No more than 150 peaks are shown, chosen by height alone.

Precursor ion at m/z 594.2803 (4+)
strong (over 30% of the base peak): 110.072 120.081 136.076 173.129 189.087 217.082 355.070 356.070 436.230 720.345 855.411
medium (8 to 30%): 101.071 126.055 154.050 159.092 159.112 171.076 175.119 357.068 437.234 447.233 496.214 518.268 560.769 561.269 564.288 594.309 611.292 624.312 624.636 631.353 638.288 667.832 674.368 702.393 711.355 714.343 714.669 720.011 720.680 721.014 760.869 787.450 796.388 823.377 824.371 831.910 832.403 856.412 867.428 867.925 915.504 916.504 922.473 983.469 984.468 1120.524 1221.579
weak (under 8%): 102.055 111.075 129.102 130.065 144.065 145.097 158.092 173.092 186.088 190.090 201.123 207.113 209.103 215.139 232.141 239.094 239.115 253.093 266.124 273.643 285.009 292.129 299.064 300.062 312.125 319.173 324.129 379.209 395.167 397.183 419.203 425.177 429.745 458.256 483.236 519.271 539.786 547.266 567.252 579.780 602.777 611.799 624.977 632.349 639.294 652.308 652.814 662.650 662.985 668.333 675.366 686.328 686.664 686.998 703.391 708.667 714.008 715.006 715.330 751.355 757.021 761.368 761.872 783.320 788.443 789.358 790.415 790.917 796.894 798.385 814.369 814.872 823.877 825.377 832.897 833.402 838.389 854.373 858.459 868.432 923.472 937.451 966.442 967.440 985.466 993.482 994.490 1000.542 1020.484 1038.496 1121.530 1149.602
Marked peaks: 175.119 -> y1 +R, 379.209 -> y3 +GF, 436.230 -> y4 +G, 564.288 -> y5 +Q, 711.355 -> y6 +F, 798.385 -> y7 +S, 855.411 -> y8 +G, 983.469 -> y9 +Q, 1120.524 -> y10 +H, 560.769 -> y10++, 1221.579 -> y11 +T, 611.292 -> y11++, 667.832 -> y12++ +L, 760.869 -> y13++ +W, 796.388 -> y14++ +A, 831.910 -> y15++ +A, 867.428 -> y16++ +A, 624.312 -> y17+++ +H, 993.482 -> y18++ +D, 662.650 -> y18+++, 686.328 -> y19+++ +A, 720.011 -> y20+++ +T, 217.082 -> b2 +SE, 783.320 -> b8, 854.373 -> b9 +A, 158.092 -> y1-NH3, 419.203 -> y4-NH3, 547.266 -> y5-NH3, 838.389 -> y8-NH3, 966.442 -> y9-NH3, 483.236 -> y9-H2O++, 602.777 -> y11-NH3++, 1020.484 -> y19-NH3++, 312.125 -> b6-H2O++, 823.377 -> b16-H2O++, 189.087 -> a2, 145.097 -> int. TA-CO, 173.092 -> int. TA, 186.088 -> int. QG, 209.103 -> int. HA, 215.139 -> int. LT, 239.115 -> int. TH, 253.093 -> int. DH, 266.124 -> int. HQ, 292.129 -> int. GSF, 324.129 -> int. ADH, 395.167 -> int. ADHA, 425.177 -> int. TADH, 101.071 -> imm Q, 102.055 -> imm E, 110.072 -> imm H, 120.081 -> imm F, 159.092 -> imm W, 111.075 -> imm H isotope, 190.090 -> a2 isotope, 437.234 -> y4 isotope, 561.269 -> y10++ isotope, 611.799 -> y11++ isotope, 662.985 -> y18+++ isotope, 668.333 -> y12++ isotope, 686.664 -> y19+++ isotope, 686.998 -> y19+++ 2nd isotope, 720.345 -> y20+++ isotope, 720.680 -> y20+++ 2nd isotope, 721.014 -> y20+++ 3rd isotope, 761.368 -> y13++ isotope, 761.872 -> y13++ 2nd isotope, 796.894 -> y14++ isotope, 823.877 -> b16-H2O++ isotope, 856.412 -> y8 isotope, 867.925 -> y16++ isotope, 868.432 -> y16++ 2nd isotope, 967.440 -> y9-NH3 isotope, 984.468 -> y9 isotope, 985.466 -> y9 2nd isotope, 1121.530 -> y10 isotope
Peptide: SETADHAAAWLTHQGSFQGGFR [99%]
Modified residues: none
Chemical formula: C104H148N32O33
Calculated monoisotopic mass: 2373.0887 Da
Mass error: +1.4 ppm
Explained intensity: 58%
Cleavages seen: 19 of 21
From protein: C4a anaphylatoxin (A0ABI7YU38)
Position in protein: 1383-1404
Taxon: Felis catus
Measured neutral mass: 2373.092 Da

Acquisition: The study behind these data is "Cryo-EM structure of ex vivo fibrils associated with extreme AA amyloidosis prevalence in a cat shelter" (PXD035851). Organism of origin: Felis catus. Conditions of this sample: strain: domestic short hair; material: kidney; health: AA amyloidosis with renal failure; setting: animal shelter. Enzyme used for proteolysis: trypsin. Instrument = Q Exactive; fragmentation = HCD.